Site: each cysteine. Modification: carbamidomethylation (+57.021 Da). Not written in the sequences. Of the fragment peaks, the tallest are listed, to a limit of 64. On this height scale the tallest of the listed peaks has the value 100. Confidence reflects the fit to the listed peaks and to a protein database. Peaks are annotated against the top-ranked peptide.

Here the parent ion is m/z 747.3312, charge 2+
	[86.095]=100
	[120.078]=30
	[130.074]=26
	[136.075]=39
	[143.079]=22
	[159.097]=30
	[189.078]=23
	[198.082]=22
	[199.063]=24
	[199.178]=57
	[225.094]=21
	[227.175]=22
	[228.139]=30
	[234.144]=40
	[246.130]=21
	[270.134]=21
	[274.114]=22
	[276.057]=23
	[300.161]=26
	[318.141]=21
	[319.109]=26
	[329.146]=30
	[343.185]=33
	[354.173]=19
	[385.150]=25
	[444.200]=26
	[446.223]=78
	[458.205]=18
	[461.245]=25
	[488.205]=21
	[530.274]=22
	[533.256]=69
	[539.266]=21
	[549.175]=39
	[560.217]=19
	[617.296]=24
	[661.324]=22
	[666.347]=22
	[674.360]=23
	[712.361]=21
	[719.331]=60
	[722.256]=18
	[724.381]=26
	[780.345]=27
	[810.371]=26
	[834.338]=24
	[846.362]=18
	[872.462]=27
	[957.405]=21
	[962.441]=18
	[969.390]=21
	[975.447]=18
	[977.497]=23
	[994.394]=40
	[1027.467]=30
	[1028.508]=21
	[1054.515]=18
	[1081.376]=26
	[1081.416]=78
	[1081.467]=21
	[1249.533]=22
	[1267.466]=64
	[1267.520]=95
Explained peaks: 234.144 is y2 +SK | 446.223 is y4 +PD | 533.256 is y5 +S | 719.331 is y6 +W | 994.394 is y8 +CD | 1081.416 is y9 +S | 1267.520 is y10 +W | 227.175 is b2 +II | 199.178 is a2 | 549.175 is int(WSCD) | 86.095 is imm(L/I)
Ranked matches:
1) IIWSCDWSPDSK [99%]
PTMs: only the fixed ones; Formula: C67H96N16O21S; Theoretical neutral mass: 1492.6657 Da; Precursor mass error: -11.9 ppm; Bond coverage: 7 of 11; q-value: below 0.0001; Source protein: Elongator complex protein 2 (ELP2, Q6IA86); Protein positions: 671-682

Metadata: The analysed material came from Homo sapiens. Tryptic digest of 4 µg cell lysate injected directly onto a 2 m, 100 µm i.d. monolithic silica C18 capillary column; 8 h gradient at 500 nL/min; TripleTOF 5600. Experimental condition: strain: 201B7 induced pluripotent stem cell line (passage 32); material: cell lysate tryptic digest. Proteins were subjected to digestion with trypsin. The instrument was TripleTOF 5600.